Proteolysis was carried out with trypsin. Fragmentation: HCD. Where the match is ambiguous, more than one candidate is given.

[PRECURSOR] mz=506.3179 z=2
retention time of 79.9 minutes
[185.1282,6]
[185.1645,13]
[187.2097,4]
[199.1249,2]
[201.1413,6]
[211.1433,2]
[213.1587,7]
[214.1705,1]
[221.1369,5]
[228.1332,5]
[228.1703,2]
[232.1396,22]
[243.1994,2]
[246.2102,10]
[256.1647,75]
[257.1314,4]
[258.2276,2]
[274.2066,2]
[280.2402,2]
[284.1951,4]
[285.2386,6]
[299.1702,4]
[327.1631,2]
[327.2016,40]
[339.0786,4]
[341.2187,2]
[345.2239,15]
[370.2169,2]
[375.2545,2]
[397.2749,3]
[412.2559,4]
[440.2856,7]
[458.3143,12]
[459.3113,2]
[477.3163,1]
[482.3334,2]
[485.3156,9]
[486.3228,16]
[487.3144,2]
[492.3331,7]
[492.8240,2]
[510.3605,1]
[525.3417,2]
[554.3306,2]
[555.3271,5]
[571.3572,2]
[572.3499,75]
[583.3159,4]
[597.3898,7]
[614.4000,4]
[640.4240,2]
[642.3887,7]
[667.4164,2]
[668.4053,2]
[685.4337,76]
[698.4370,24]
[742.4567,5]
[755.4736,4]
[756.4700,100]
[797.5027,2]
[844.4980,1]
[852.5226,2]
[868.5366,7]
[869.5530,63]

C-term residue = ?
That is arginine (R).

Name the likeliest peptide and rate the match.
[Carbamyl]-VLAINILGR 99%

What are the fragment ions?
int LA at 185.1282; int IN at 228.1332; a2 at 228.1703; y2 at 232.1396; b2 at 256.1647; int ILG at 284.1951; int AIN at 299.1702; b3 at 327.2016; int INI at 341.2187; y3 at 345.2239; int LAIN at 412.2559; b4 at 440.2856; b5 at 554.3306; y5-NH3 at 555.3271; y5 at 572.3499; b6 at 667.4164; y6-NH3 at 668.4053; y6 at 685.4337; y7 at 756.4700; y8-NH3 at 852.5226; y8 at 869.5530

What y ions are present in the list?
y2, y3, y5, y6, y7 and y8.

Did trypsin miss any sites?
None.